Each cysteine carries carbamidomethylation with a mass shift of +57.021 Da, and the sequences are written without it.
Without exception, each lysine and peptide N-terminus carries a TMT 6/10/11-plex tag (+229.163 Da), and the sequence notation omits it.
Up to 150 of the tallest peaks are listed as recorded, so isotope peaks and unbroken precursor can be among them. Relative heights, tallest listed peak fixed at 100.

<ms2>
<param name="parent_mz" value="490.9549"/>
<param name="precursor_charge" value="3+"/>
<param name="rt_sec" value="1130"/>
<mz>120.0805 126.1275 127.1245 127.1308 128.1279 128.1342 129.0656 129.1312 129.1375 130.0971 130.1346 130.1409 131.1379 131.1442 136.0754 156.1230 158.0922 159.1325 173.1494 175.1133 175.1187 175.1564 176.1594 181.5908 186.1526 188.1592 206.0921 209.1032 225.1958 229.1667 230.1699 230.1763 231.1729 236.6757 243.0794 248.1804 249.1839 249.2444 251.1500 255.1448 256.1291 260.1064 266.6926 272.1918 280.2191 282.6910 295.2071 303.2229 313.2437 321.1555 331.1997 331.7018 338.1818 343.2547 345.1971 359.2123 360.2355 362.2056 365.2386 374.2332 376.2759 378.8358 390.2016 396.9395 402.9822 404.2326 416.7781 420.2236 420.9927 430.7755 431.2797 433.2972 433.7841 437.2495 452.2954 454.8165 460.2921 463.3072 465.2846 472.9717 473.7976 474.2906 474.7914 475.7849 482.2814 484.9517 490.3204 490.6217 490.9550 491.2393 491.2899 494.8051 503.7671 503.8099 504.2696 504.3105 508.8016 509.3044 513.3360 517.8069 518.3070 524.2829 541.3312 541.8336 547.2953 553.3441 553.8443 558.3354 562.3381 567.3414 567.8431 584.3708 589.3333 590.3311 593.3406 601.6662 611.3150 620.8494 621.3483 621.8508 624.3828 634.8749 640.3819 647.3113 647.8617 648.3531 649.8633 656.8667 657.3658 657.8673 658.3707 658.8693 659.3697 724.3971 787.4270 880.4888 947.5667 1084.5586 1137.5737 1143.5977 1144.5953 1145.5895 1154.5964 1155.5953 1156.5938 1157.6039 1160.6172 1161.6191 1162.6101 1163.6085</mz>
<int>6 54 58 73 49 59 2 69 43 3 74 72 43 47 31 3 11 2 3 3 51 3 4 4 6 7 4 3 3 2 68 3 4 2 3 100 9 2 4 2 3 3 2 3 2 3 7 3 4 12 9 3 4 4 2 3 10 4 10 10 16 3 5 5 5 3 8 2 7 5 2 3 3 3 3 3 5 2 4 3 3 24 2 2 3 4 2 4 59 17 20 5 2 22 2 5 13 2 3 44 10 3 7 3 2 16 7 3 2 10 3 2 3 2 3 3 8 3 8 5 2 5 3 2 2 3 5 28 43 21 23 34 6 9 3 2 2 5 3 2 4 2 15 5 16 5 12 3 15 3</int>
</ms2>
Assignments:
175.1187 y1
338.1818 y2
437.2495 y3
524.2829 y4
611.3150 y5
724.3971 y6
541.3312 y7 2+
390.2016 b1
374.2332 b2 2+
430.7755 b3 2+
947.5667 b4
474.2906 b4 2+
517.8069 b5 2+
567.3414 b6 2+
158.0922 y1-NH3
321.1555 y2-NH3
420.2236 y3-NH3
465.2846 b4-H2O 2+
508.8016 b5-H2O 2+
558.3354 b6-H2O 2+
362.2056 a1
484.9517 precursor-H2O 3+
490.9550 precursor 3+
136.0754 Y immonium
230.1699 intact tag
126.1275 reporter ion
127.1245 reporter ion
127.1308 reporter ion
128.1279 reporter ion
128.1342 reporter ion
129.1312 reporter ion
129.1375 reporter ion
130.1346 reporter ion
130.1409 reporter ion
131.1379 reporter ion
131.1442 reporter ion
231.1729 intact tag isotope
431.2797 b3 2+ isotope
474.7914 b4 2+ isotope
491.2899 precursor 3+ isotope
509.3044 b5-H2O 2+ isotope
518.3070 b5 2+ isotope
541.8336 y7 2+ isotope
567.8431 b6 2+ isotope
Likeliest peptide: CKISSVYR
Confidence: 0.99
Competing matches: nothing close
PTMs: only the fixed ones; Elemental formula: C59[13C]8H113N15[15N]2O17S; Calculated mass: 1469.8430 Da; Mass error: -0.1 ppm; Explained intensity: 60%; Bonds covered: 7 of 7; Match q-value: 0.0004; Measured neutral mass: 1469.843 Da; Order taken from the database: none

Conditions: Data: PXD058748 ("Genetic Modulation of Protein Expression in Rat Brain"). The sample material stems from Rattus norvegicus. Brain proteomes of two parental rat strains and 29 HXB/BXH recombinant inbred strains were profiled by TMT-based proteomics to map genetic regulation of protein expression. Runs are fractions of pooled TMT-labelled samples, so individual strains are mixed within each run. Proteins were cut into peptides with trypsin. The instrument was Orbitrap Fusion, and the fragmentation method was HCD.